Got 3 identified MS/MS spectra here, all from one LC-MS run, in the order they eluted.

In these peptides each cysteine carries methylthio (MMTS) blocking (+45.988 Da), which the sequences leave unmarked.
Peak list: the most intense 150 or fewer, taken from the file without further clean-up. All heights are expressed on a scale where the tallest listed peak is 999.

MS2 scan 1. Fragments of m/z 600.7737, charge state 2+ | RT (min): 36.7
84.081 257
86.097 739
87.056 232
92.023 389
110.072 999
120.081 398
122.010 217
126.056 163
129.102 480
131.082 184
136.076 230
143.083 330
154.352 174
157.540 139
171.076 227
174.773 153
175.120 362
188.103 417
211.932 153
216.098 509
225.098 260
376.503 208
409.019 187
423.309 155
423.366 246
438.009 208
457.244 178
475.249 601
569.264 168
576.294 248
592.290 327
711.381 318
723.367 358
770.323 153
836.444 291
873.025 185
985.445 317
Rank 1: NTCLFTPSGSK
Confidence: 99%
Monoisotopic mass: 1199.5315 Da
Matched intensity: 45%
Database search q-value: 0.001
Observed mass: 1199.533 Da
Annotated peaks: 84.08 imm(K-NH3); 86.10 imm(L/I); 87.06 a1; 120.08 imm(F); 129.10 y1-H2O; 188.10 a2; 216.10 b2; 457.24 y5-H2O; 475.25 y5; 576.29 y6; 723.37 y7; 836.44 y8; 985.45 y9

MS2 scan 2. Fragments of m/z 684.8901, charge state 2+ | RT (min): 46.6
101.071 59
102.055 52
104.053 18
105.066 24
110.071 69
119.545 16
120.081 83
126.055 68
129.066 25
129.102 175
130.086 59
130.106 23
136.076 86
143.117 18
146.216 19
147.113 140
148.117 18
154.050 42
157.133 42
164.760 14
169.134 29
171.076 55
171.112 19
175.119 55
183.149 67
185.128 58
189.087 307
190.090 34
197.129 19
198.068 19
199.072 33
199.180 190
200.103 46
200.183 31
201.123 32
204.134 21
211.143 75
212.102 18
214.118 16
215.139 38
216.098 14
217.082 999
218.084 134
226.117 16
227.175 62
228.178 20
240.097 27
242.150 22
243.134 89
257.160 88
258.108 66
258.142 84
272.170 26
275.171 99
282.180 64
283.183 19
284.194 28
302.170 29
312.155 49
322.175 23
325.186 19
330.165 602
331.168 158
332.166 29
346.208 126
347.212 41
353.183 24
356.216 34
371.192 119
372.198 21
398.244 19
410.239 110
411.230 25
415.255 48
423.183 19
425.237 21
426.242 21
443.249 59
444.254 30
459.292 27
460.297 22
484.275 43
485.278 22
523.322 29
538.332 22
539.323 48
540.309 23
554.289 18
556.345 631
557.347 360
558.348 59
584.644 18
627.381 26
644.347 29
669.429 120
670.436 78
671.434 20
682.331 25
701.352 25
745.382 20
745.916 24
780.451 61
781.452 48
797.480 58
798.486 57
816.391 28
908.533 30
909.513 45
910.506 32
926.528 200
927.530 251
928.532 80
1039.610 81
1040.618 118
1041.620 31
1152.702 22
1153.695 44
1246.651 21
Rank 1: SELIEQIPLAQK
Confidence: 99%
Monoisotopic mass: 1367.7660 Da
Matched intensity: 76%
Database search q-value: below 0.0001
Observed mass: 1367.766 Da
Annotated peaks: 101.07 imm(Q); 102.06 imm(E); 129.10 y1-H2O; 130.09 y1-NH3; 130.11 y1-H2O isotope; 147.11 y1; 148.12 y1 isotope; 157.13 int. LA-CO; 183.15 int. IP-CO; 185.13 int. LA; 189.09 a2; 190.09 a2 isotope; 199.07 b2-H2O; 199.18 int. LI-CO; 200.10 int. AQ; 200.18 int. LI-CO isotope; 211.14 int. IP; 215.14 int. EL-CO; 217.08 b2; 218.08 b2 isotope; 227.18 int. LI; 228.18 int. LI isotope; 240.10 int. EQ-H2O; 242.15 int. QI; 243.13 int. EL; 257.16 y2-H2O; 258.11 int. EQ; 258.14 y2-NH3; 275.17 y2; 282.18 int. PLA; 283.18 int. PLA isotope; 302.17 a3; 312.16 b3-H2O; 330.17 b3; 331.17 b3 isotope; 346.21 y3; 347.21 y3 isotope; 353.18 int. IEQ-H2O; 356.22 int. ELI; 371.19 int. IEQ; 372.20 int. IEQ isotope; 410.24 int. PLAQ; 415.26 a4; 425.24 b4-H2O; 443.25 b4; 444.25 b4 isotope; 459.29 y4; 484.28 int. LIEQ; 485.28 int. LIEQ isotope; 539.32 y5-NH3; 556.35 y5; 557.35 y5 isotope; 558.35 y5 2nd isotope; 669.43 y6; 670.44 y6 isotope; 671.43 y6 2nd isotope; 797.48 y7; 798.49 y7 isotope; 926.53 y8; 1039.61 y9; 1152.70 y10

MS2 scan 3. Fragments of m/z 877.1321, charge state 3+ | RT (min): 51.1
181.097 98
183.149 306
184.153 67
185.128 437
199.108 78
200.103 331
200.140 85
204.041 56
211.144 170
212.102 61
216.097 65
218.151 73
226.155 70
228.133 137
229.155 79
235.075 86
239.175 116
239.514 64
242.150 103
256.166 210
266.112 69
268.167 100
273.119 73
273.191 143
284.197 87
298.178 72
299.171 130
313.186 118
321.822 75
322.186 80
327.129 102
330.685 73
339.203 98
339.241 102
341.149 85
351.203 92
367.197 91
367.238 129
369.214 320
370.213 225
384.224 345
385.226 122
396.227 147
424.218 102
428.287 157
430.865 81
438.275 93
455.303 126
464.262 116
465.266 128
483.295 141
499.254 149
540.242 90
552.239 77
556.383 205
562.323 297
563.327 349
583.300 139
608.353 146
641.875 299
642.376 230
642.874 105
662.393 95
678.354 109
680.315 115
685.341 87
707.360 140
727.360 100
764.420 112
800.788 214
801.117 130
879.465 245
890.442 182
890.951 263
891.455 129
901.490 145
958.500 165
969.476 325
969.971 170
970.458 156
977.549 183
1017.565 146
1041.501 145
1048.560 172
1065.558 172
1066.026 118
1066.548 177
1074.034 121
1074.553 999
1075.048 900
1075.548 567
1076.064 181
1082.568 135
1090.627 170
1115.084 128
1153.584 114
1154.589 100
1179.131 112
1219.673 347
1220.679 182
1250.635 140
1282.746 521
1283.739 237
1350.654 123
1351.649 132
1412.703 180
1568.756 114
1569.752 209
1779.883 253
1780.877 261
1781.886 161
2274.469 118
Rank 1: ALAQVPIGTPISAEQLAYEDHIHR
Confidence: 90%
Monoisotopic mass: 2628.3660 Da
Matched intensity: 15%
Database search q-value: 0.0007
Observed mass: 2628.374 Da
Annotated peaks: 185.13 b2; 256.17 b3; 367.20 b4-NH3; 384.22 b4; 385.23 b4 isotope; 483.30 b5; 562.32 y4; 563.33 b6-NH3; 1074.03 y19^2; 1115.08 y20-NH3^2; 1153.58 y9; 1154.59 y9 isotope; 1568.76 y13; 1569.75 y13 isotope

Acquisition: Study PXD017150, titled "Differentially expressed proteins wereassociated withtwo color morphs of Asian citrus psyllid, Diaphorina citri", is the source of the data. Sample source (organism): Diaphorina citri. Whole psyllids cryoground, TCA/acetone precipitation, urea/TEAB resuspension, DTT reduction, MMTS alkylation, trypsin digestion, MCX SPE cleanup; LC-MS/MS on a Q Exactive. Digestion enzyme: trypsin. Mass spectrometer: Q Exactive.